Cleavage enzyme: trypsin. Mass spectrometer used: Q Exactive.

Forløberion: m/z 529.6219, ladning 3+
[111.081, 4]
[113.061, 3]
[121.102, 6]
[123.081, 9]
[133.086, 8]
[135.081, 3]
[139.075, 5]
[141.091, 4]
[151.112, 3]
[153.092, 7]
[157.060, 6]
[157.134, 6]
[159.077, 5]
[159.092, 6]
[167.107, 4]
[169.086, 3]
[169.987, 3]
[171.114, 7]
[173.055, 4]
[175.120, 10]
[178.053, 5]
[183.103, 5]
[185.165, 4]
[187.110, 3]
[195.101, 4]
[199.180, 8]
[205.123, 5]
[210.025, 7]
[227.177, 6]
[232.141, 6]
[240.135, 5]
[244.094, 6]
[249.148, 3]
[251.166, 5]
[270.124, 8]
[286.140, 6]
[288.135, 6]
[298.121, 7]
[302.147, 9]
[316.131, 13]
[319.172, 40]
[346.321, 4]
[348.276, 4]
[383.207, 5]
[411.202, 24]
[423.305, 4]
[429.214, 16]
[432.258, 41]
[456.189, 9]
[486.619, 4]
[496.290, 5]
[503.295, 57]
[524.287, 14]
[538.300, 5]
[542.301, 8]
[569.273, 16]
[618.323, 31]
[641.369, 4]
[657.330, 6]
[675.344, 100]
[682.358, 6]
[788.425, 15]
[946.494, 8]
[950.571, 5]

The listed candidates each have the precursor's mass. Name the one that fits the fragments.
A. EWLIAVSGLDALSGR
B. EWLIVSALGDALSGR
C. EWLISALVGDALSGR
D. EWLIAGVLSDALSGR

EWLIVSALGDALSGR, labeled B.

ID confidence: secure, 99%
Peak annotations:
m/z 159.08: int(SA)
m/z 159.09: imm W
m/z 171.11: int(LG)
m/z 173.06: int(GD)
m/z 175.12: y1
m/z 187.11: int(VS)
m/z 199.18: int(LI-CO)
m/z 227.18: int(LI)
m/z 232.14: y2
m/z 244.09: int(GDA)
m/z 286.14: int(LGD)
m/z 288.14: a2
m/z 298.12: b2-H2O
m/z 302.15: y3-NH3
m/z 316.13: b2
m/z 319.17: y3
m/z 411.20: b3-H2O
m/z 429.21: b3
m/z 432.26: y4
m/z 503.30: y5
m/z 524.29: b4-H2O
m/z 542.30: b4
m/z 618.32: y6
m/z 641.37: b5
m/z 657.33: y7-H2O
m/z 675.34: y7
m/z 788.43: y8
m/z 946.49: y10